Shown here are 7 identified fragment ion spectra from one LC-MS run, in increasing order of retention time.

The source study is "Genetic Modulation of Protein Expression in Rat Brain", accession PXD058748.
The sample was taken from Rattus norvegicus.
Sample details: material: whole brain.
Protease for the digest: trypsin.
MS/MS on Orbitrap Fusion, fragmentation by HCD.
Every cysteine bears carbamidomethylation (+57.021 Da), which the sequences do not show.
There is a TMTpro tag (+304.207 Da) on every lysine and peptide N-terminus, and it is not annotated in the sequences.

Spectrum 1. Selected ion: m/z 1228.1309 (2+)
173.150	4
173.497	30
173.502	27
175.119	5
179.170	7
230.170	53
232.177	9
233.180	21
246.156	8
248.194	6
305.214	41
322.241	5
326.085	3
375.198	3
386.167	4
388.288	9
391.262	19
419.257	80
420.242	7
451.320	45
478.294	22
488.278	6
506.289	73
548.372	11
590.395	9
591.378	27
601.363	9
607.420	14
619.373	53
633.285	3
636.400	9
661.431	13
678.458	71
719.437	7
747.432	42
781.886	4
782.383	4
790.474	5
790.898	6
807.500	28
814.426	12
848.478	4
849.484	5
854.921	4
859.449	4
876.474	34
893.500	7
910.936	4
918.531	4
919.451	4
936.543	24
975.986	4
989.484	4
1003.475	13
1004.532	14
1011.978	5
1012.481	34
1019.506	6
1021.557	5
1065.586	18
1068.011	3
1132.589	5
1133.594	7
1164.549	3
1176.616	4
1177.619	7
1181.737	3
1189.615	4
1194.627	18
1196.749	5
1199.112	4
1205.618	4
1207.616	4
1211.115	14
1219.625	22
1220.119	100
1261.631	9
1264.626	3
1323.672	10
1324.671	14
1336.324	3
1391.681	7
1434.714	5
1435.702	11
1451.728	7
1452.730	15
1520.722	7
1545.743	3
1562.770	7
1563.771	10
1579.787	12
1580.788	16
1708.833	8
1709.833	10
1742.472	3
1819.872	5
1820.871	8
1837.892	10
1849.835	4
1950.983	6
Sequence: NSLQEQQEEEEEARK (prob. 0.99)
Explained peaks: 305.21 whole tag | 386.17 int QEQ | 391.26 a1 | 419.26 b1 | 451.32 y1 | 478.29 a2 | 488.28 b2-18 | 506.29 b2 | 590.40 y2-17 | 591.38 a3 | 601.36 b3-18 | 607.42 y2 | 619.37 b3 | 661.43 y3-17 | 678.46 y3 | 719.44 a4 | 747.43 b4 | 781.89 y10-17^2+ | 782.38 y10-17^2+ iso1 | 790.47 y4-17 | 807.50 y4 | 848.48 a5 | 854.92 y11^2+ | 859.45 b5-17 | 876.47 b5 | 918.53 y5-18 | 936.54 y5 | 1004.53 b6 | 1065.59 y6 | 1132.59 b7 | 1133.59 b7 iso1 | 1176.62 y7-18 | 1194.63 y7 | 1219.63 precursor-17^2+ | 1261.63 b8 | 1323.67 y8 | 1324.67 y8 iso1 | 1434.71 y9-17 | 1451.73 y9 | 1562.77 y10-17 | 1563.77 y10-17 iso1 | 1579.79 y10 | 1580.79 y10 iso1 | 1708.83 y11 | 1709.83 y11 iso1 | 1819.87 y12-17 | 1820.87 y12-17 iso1

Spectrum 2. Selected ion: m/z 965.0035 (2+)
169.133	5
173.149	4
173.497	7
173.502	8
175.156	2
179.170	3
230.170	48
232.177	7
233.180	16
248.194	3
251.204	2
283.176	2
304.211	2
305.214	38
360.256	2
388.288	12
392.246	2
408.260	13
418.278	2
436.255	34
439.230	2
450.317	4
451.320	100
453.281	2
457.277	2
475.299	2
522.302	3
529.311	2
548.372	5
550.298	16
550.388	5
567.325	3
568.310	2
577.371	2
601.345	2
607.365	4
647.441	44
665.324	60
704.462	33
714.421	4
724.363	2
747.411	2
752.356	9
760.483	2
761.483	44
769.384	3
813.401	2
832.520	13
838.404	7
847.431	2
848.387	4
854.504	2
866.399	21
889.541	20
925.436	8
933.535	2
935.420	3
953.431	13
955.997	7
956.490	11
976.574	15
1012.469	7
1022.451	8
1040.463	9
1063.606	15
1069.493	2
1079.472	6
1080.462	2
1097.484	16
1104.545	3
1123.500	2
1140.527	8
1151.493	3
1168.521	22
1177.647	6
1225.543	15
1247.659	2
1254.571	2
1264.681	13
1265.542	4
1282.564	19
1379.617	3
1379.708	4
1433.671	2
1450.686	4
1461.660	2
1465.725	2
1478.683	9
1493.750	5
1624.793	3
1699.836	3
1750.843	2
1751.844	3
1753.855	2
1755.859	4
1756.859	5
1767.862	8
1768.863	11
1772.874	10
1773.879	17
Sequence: MNDSNSSGAGGPVK (prob. 0.99)
Explained peaks: 305.21 whole tag | 408.26 a1 | 436.26 b1 | 451.32 y1 | 522.30 a2 | 550.30 b2 | 550.39 y2 | 647.44 y3 | 665.32 b3 | 704.46 y4 | 724.36 a4 | 752.36 b4 | 761.48 y5 | 832.52 y6 | 838.40 a5 | 848.39 b5-18 | 866.40 b5 | 889.54 y7 | 925.44 a6 | 935.42 b6-18 | 953.43 b6 | 956.00 precursor-18^2+ | 956.49 precursor-17^2+ | 976.57 y8 | 1012.47 a7 | 1022.45 b7-18 | 1040.46 b7 | 1063.61 y9 | 1069.49 a8 | 1079.47 b8-18 | 1080.46 b8-17 | 1097.48 b8 | 1140.53 a9 | 1151.49 b9-17 | 1168.52 b9 | 1177.65 y10 | 1225.54 b10 | 1247.66 y11-17 | 1254.57 a11 | 1264.68 y11 | 1265.54 b11-17 | 1282.56 b11 | 1379.62 b12 | 1379.71 y12 | 1450.69 a13 | 1461.66 b13-17 | 1478.68 b13 | 1493.75 y13

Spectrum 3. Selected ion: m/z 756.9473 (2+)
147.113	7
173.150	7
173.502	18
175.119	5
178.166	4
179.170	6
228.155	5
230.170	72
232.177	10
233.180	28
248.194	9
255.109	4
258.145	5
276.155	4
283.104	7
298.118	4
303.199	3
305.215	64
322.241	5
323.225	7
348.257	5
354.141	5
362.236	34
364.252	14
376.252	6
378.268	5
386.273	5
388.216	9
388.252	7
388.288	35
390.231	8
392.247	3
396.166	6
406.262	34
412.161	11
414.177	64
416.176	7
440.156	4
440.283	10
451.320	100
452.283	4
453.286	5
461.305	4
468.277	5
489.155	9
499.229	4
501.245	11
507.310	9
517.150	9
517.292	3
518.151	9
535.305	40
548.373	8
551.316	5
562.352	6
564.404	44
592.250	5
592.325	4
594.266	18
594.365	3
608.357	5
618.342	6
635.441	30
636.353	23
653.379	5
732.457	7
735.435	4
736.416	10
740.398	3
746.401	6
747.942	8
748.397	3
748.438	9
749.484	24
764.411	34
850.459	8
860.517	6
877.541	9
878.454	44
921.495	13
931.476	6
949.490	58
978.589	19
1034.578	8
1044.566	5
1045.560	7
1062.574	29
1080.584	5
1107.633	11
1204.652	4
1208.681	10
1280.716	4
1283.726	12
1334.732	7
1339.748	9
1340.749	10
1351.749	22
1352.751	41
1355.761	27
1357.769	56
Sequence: TETQNALK (prob. 0.99)
Explained peaks: 305.22 whole tag | 378.27 a1 | 406.26 b1 | 451.32 y1 | 507.31 a2 | 517.29 b2-18 | 535.31 b2 | 564.40 y2 | 608.36 a3 | 618.34 b3-18 | 635.44 y3 | 636.35 b3 | 732.46 y4-17 | 736.42 a4 | 746.40 b4-18 | 747.94 precursor-18^2+ | 748.44 precursor-17^2+ | 749.48 y4 | 764.41 b4 | 850.46 a5 | 860.52 y5-17 | 877.54 y5 | 878.45 b5 | 921.50 a6 | 931.48 b6-18 | 949.49 b6 | 978.59 y6 | 1034.58 a7 | 1044.57 b7-18 | 1062.57 b7 | 1107.63 y7

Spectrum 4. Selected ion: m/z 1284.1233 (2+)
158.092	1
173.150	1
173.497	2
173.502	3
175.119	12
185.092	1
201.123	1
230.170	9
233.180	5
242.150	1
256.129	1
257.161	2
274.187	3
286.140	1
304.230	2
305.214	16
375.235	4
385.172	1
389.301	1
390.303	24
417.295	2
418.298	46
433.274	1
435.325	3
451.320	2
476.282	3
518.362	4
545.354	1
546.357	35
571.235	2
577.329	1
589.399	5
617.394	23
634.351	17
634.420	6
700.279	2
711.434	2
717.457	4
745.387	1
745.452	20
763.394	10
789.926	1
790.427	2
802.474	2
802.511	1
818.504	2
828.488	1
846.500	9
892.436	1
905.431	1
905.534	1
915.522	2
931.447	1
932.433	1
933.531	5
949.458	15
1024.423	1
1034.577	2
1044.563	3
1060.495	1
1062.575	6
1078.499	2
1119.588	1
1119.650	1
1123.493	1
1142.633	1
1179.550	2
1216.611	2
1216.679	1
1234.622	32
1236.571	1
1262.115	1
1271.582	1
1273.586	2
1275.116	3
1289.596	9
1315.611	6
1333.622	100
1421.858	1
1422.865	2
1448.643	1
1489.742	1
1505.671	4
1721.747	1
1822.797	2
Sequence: LQAQTSEGDPGTEGEEGTTTVR (prob. 0.99)
Explained peaks: 158.09 y1-17 | 175.12 y1 | 201.12 int TV | 256.13 int PGT | 257.16 y2-17 | 274.19 y2 | 305.21 whole tag | 375.24 y3 | 385.17 int PGTE | 390.30 a1 | 418.30 b1 | 476.28 y4 | 518.36 a2 | 546.36 b2 | 571.24 int PGTEGE | 577.33 y5 | 589.40 a3 | 617.39 b3 | 634.35 y6 | 717.46 a4 | 745.39 y7-18 | 745.45 b4 | 763.39 y7 | 818.50 a5 | 828.49 b5-18 | 846.50 b5 | 892.44 y8 | 905.53 a6 | 915.52 b6-18 | 931.45 y9-18 | 932.43 y9-17 | 933.53 b6 | 949.46 y9 | 1034.58 a7 | 1044.56 b7-18 | 1060.50 y10-18 | 1062.58 b7 | 1078.50 y10 | 1119.59 b8 | 1179.55 y11 | 1216.61 b9-18 | 1234.62 b9 | 1236.57 y12 | 1275.12 precursor-18^2+ | 1315.61 y13-18 | 1333.62 y13 | 1448.64 y14 | 1489.74 b12 | 1505.67 y15 | 1721.75 y17 | 1822.80 y18

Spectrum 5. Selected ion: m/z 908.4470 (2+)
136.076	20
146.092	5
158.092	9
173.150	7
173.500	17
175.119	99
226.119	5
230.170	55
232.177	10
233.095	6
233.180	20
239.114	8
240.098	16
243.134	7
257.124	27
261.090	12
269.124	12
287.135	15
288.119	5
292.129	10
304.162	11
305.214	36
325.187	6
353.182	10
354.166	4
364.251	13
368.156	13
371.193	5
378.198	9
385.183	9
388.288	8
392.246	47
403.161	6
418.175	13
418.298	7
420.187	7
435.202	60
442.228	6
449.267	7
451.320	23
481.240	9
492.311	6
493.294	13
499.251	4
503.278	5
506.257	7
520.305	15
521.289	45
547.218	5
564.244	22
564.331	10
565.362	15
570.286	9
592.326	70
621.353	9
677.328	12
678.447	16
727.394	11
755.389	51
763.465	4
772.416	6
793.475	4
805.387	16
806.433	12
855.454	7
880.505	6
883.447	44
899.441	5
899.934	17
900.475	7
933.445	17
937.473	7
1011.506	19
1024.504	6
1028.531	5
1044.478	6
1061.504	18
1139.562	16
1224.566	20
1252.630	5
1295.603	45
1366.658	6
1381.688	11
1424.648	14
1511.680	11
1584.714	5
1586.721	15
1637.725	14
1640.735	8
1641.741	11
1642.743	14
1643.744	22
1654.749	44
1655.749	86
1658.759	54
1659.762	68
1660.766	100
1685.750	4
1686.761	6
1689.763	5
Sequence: SEAYQQQIEMER (prob. 0.99)
Explained peaks: 136.08 immonium Y | 158.09 y1-17 | 175.12 y1 | 233.10 int EM-28 | 243.13 int IE | 257.12 int QQ | 261.09 int EM | 287.14 y2-17 | 292.13 int YQ | 304.16 y2 | 305.21 whole tag | 353.18 int QIE-18 | 364.25 a1 | 371.19 int QIE | 385.18 int QQQ | 392.25 b1 | 418.18 y3-17 | 420.19 int YQQ | 435.20 y3 | 493.29 a2 | 499.25 int QQIE | 503.28 b2-18 | 521.29 b2 | 547.22 y4-17 | 564.24 y4 | 564.33 a3 | 592.33 b3 | 677.33 y5 | 727.39 a4 | 755.39 b4 | 805.39 y6 | 855.45 a5 | 883.45 b5 | 899.44 precursor-18^2+ | 899.93 precursor-17^2+ | 933.45 y7 | 1011.51 b6 | 1044.48 y8-17 | 1061.50 y8 | 1139.56 b7 | 1224.57 y9 | 1295.60 y10 | 1381.69 b9 | 1424.65 y11

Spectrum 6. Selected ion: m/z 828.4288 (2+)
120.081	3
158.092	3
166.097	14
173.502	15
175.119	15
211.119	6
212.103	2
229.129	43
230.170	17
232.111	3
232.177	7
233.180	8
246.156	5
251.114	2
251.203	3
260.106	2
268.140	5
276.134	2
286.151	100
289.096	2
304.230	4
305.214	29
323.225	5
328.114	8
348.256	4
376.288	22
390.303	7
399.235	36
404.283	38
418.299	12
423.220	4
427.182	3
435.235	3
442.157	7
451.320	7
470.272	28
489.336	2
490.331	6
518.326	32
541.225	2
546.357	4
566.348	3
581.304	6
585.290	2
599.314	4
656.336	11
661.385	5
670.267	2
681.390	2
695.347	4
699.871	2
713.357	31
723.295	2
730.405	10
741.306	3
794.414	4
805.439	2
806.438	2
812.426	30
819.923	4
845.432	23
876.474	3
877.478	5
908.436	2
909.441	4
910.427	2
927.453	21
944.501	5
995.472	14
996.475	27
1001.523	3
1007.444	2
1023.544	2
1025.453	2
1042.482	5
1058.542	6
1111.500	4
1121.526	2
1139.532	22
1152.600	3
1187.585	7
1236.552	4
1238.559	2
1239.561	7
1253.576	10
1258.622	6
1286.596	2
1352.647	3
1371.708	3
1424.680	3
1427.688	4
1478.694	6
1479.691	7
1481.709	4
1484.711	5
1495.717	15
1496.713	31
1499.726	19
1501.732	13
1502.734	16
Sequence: LQDSGAFQCVAR (prob. 0.90)
Explained peaks: 120.08 immonium F | 158.09 y1-17 | 175.12 y1 | 229.13 y2-17 | 246.16 y2 | 305.21 whole tag | 390.30 a1 | 418.30 b1 | 546.36 b2 | 661.39 b3 | 730.41 b4-18 | 805.44 b5 | 876.47 b6 | 908.44 y8 | 995.47 y9 | 1023.54 b7 | 1238.56 y11

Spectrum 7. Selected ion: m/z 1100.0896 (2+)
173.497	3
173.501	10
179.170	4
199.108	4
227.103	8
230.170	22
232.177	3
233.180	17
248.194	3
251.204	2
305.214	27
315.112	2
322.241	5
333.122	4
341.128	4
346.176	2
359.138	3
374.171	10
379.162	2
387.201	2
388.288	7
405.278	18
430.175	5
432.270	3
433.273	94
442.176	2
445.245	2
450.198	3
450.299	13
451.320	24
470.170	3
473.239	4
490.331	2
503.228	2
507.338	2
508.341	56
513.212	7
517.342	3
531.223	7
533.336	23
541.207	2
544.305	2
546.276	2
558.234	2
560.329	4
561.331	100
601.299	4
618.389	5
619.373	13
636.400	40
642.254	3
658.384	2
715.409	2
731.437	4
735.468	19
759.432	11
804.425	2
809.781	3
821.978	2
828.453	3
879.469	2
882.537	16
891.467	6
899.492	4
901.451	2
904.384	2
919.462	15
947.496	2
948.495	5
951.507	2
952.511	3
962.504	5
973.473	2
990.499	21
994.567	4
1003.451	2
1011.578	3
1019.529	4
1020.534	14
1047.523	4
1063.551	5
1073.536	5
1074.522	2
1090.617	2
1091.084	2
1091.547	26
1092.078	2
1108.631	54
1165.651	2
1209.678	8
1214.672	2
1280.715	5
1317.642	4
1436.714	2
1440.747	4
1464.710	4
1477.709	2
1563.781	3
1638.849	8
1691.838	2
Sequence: QQPTCATPEFVQGK (prob. 0.99)
Explained peaks: 199.11 int PT | 227.10 int PE | 305.21 whole tag | 315.11 int TCA-18 | 333.12 int TCA | 341.13 int PTC-18 | 359.14 int PTC | 374.17 int PEF | 405.28 a1 | 430.18 int PTCA | 433.27 b1 | 451.32 y1 | 473.24 int PEFV | 490.33 y2-18 | 508.34 y2 | 531.22 int PTCAT | 533.34 a2 | 544.31 b2-17 | 561.33 b2 | 601.30 int PEFVQ | 618.39 y3-18 | 619.37 y3-17 | 636.40 y3 | 658.38 b3 | 731.44 a4 | 735.47 y4 | 759.43 b4 | 882.54 y5 | 891.47 a5 | 901.45 b5-18 | 919.46 b5 | 962.50 a6 | 973.47 b6-17 | 990.50 b6 | 1011.58 y6 | 1063.55 a7 | 1073.54 b7-18 | 1074.52 b7-17 | 1090.62 y7-18 | 1091.08 precursor-18^2+ | 1091.55 b7 | 1108.63 y7 | 1209.68 y8 | 1280.72 y9 | 1317.64 b9 | 1436.71 a10 | 1440.75 y10 | 1464.71 b10 | 1563.78 b11 | 1638.85 y12 | 1691.84 b12